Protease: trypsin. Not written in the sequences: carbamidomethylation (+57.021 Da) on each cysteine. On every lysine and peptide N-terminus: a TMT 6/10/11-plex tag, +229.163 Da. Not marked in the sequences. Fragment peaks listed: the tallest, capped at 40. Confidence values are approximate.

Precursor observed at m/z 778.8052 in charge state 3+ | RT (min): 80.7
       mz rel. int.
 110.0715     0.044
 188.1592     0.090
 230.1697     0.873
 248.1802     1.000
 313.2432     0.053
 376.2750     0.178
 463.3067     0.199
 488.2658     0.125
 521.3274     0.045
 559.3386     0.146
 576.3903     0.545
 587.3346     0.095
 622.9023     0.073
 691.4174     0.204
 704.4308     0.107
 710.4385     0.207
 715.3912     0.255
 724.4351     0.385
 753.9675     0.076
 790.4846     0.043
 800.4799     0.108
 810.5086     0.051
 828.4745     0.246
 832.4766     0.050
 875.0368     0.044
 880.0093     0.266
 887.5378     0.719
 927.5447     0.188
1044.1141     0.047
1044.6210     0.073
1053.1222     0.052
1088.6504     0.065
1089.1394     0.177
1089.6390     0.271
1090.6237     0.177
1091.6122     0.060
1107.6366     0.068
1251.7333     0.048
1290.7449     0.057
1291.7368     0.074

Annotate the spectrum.
376.2750 = y1 +K; 463.3067 = y2 +S; 576.3903 = y3 +L; 691.4174 = y4 +D; 790.4846 = y5 +V; 887.5378 = y6 +P; 622.9023 = y7^2 +K; 704.4308 = y8^2 +Y; 753.9675 = y9^2 +V; 810.5086 = y10^2 +I; 488.2658 = b4; 587.3346 = b5 +V; 715.3912 = b6 +Q; 828.4745 = b7 +I; 927.5447 = b8 +V; 724.4351 = b10^2 +YK; 880.0093 = b13^2 +PVD; 559.3386 = a5; 800.4799 = a7; 521.3274 = internal YK; 230.1697 = intact tag

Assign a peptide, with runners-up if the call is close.
GGGSVQIVYKPVDLSK
Confidence: 0.99